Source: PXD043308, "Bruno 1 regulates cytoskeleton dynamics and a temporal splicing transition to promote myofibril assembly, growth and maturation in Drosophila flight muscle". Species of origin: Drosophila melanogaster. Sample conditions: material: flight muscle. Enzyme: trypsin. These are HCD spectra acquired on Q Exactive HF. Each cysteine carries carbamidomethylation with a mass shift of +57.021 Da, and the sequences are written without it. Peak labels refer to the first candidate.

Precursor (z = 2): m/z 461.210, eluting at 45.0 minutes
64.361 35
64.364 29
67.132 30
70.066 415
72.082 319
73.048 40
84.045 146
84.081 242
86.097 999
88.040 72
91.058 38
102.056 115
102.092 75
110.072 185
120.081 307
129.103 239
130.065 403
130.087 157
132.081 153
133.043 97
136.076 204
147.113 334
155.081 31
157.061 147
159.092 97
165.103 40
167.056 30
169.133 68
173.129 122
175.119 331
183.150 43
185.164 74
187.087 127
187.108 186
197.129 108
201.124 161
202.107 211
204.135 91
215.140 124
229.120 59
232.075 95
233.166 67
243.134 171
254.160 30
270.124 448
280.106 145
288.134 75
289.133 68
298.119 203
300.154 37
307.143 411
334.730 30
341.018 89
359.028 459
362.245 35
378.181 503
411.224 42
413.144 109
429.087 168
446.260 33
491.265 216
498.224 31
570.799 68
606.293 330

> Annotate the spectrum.
147.11 is y1 +K; 307.14 is y2 +C; 378.18 is y3 +A; 491.27 is y4 +L; 606.29 is y5 +D; 129.10 is y1-H2O; 130.09 is y1-NH3; 289.13 is y2-H2O; 298.12 is b2-H2O; 413.14 is b3-H2O; 102.06 is a1; 288.13 is a2; 300.15 is internal DLA; 84.05 is E-H2O immonium; 84.08 is K-NH3 immonium; 86.10 is L/I immonium; 88.04 is D immonium; 133.04 is C(cam) immonium; 159.09 is W immonium

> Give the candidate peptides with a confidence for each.
EWDLACK, high, 98%

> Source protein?
RNA-binding protein 1 (Rbp1, Q02427), residues 6 to 12; number of other genes with the same peptide: 4.